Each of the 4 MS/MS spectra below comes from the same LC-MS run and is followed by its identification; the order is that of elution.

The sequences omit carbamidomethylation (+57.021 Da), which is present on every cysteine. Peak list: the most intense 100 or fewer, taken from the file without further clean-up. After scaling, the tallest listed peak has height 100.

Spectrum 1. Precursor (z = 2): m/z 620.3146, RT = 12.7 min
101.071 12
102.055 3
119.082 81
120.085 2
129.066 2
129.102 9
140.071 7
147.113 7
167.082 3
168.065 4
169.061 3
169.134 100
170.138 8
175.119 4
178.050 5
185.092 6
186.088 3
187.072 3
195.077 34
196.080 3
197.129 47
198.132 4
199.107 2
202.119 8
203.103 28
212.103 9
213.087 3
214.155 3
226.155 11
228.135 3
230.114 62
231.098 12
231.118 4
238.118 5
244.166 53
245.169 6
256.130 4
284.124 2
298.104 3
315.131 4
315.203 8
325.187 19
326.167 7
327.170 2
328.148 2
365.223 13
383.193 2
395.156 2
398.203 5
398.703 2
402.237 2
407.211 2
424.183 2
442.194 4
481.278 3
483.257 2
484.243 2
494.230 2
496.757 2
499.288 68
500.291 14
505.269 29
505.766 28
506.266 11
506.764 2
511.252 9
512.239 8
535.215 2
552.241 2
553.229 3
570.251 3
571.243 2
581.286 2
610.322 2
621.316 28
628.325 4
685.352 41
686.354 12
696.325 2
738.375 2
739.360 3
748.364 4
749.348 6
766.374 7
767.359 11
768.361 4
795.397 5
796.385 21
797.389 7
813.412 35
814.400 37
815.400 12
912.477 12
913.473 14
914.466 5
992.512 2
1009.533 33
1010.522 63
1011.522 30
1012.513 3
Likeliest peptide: TQ[Deamidated]PVQGEPSAPK - 0.99
Explained peaks:
ion	m/z
y5	499.288
y2	244.166
y7	685.352
y8	813.412
y10	1009.533
y10^2+	505.269
a2	203.103
y8-NH3	796.385
internal PVQ	325.187
y5 M+1	500.291
b2	231.098
imm. Q	101.071
y7 M+1	686.354
y9	912.477
y2-H2O	226.155
internal PVQGE	511.252
y1-H2O	129.102
y3	315.203
y8-NH3 M+1	797.389
y1	147.113
y2 M+1	245.169
y8-H2O	795.397
internal PSA-H2O	238.118
y8-H2O^2+	398.203
internal QGE	315.131
y6	628.325
internal PSA	256.130
b2-H2O	213.087
imm. E	102.055
y5-H2O	481.278
y10-NH3	992.512
y8-H2O^2+ M+1	398.703
y8^2+	407.211
y4	402.237
y6-H2O	610.322
internal GEP	284.124
b3	328.148
y10-NH3^2+	496.757

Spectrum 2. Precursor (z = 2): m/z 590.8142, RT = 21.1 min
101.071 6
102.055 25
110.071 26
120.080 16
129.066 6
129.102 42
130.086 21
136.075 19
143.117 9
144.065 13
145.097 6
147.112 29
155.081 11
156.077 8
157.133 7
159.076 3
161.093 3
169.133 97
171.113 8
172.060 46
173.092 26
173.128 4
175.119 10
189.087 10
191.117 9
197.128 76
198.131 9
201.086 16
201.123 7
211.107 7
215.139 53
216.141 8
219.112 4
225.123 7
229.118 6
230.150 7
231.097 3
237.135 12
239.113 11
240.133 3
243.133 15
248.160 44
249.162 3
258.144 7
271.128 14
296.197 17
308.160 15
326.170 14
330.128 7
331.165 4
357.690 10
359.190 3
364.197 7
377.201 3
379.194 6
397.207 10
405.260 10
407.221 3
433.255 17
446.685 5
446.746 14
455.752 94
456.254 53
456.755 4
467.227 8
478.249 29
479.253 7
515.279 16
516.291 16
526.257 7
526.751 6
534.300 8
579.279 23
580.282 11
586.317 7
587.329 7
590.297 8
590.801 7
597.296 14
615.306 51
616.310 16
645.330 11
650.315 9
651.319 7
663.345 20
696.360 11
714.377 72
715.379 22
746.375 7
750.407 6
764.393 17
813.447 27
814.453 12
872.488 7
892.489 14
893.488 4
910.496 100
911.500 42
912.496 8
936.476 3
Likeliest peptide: [Acetyl]-EVPVVHTETK - 0.99
Explained peaks:
ion	m/z
y8	910.496
internal VP-CO	169.133
y8^2+	455.752
internal VP	197.128
y6	714.377
y8^2+ M+1	456.254
y5	615.306
b1	172.060
y2	248.160
y8 M+1	911.500
y1-H2O	129.102
y1	147.112
y4	478.249
y7	813.447
imm. H	110.071
imm. E	102.055
y6 M+1	715.379
y1-NH3	130.086
internal PVVHTE	663.345
internal PVVH	433.255
internal VPV	296.197
y5 M+1	616.310
y5^2+	308.160
a2	243.133
y8-H2O	892.489
y8-H2O^2+	446.746
y5-H2O	597.296
b2	271.128
a1	144.065
internal VH	237.135
y7 M+1	814.453
internal HT	239.113
y6-H2O	696.360
y6^2+	357.690
internal VP M+1	198.131
y8 M+2	912.496
internal PVVHT	534.300
y2-H2O	230.150
y4 M+1	479.253
y8^2+ M+2	456.755
y8-H2O M+1	893.488
y2 M+1	249.162
y3	377.201
y7^2+	407.221
internal TE	231.097
y3-H2O	359.190

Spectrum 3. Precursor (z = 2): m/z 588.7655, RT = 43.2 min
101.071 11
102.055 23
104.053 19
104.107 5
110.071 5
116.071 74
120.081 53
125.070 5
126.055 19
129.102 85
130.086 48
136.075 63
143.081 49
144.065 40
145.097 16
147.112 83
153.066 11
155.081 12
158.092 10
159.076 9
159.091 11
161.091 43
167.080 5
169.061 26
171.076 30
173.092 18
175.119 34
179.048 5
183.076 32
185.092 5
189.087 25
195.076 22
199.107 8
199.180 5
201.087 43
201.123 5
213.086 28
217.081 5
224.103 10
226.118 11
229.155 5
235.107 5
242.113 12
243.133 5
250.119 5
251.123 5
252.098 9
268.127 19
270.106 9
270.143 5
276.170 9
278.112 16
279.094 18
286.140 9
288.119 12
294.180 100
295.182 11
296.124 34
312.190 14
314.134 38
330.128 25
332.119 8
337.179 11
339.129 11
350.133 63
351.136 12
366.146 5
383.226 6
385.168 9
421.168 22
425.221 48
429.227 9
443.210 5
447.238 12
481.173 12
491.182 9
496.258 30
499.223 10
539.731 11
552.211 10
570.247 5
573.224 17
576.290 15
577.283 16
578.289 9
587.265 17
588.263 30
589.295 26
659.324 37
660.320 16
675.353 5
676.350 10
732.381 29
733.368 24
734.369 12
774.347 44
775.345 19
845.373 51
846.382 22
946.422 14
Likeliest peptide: [Acetyl]-TSTADYAMFK - 0.99
Explained peaks:
ion	m/z
y2	294.180
y1-H2O	129.102
y1	147.112
a1	116.071
imm. Y	136.075
internal ADY	350.133
imm. F	120.081
y1-NH3	130.086
y3	425.221
y6	774.347
b1	144.065
b3-H2O	314.134
y5	659.324
y4	496.258
b2-H2O	213.086
internal ADYA	421.168
y6 M+1	775.345
imm. M	104.053
internal ADY M+1	351.136
internal TAD	288.119
internal DYAM	481.173
y2 M+1	295.182
y2-H2O	276.170
b4-H2O	385.168
internal TAD-H2O	270.106
internal YAM	366.146

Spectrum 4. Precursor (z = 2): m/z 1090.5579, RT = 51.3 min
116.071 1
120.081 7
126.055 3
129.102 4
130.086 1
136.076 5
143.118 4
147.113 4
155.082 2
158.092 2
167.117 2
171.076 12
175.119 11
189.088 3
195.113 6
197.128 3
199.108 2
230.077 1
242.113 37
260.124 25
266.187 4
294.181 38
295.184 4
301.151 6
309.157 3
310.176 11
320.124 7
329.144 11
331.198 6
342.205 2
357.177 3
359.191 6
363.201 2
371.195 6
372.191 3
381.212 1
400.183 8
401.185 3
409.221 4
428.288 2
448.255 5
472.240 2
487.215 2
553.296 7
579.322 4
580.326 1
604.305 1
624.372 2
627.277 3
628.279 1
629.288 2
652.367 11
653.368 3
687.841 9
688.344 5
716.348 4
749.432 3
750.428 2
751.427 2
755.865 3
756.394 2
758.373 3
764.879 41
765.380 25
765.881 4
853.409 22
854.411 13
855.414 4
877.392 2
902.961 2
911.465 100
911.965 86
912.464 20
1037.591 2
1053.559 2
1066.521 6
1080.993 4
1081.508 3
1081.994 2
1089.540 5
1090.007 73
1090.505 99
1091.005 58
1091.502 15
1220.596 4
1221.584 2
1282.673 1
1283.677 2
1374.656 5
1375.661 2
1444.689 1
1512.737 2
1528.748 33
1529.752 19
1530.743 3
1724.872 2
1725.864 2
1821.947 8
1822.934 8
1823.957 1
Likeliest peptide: STAVPPVPGPGPGPGPGPGPGSTSR - 0.99
Explained peaks:
ion	m/z
y21^2+	911.465
y21^2+ M+1	911.965
y18^2+	764.879
internal VPP	294.181
b3-H2O	242.113
y18	1528.748
y18^2+ M+1	765.380
b3	260.124
y21^2+ M+2	912.464
y18 M+1	1529.752
b2-H2O	171.076
y1	175.119
b7	652.367
y16^2+	687.841
y21	1821.947
b6	553.296
internal PP	195.113
a4	331.198
y12	1066.521
b4	359.191
y16^2+ M+1	688.344
internal PPVPG	448.255
y16	1374.656
y18^2+ M+2	765.881
internal VPP M+1	295.184
y14	1220.596
y17^2+	716.348
b8	749.432
internal VP	197.128
internal PGPG	309.157
b7 M+1	653.368
y18 M+2	1530.743
b2	189.088
y18-H2O^2+	755.865
y8	758.373
y21-NH3^2+	902.961
y20	1724.872
y16 M+1	1375.661
y1-NH3	158.092
a7	624.372
internal PG	155.082
y20 M+1	1725.864
y3	363.201
internal PP-CO	167.117
y6	604.305

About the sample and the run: Derived from Homo sapiens. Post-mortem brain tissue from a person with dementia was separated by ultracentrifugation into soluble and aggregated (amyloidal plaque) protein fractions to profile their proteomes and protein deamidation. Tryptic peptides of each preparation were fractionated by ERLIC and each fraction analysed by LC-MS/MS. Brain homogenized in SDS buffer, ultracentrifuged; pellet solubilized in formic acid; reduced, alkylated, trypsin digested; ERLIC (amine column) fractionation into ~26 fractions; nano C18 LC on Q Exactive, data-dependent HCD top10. Recorded for this sample: run type: fraction series; material: post-mortem brain tissue; clinical group: dementia; fraction: ERLIC fraction 07. The digestion used trypsin. These are HCD spectra.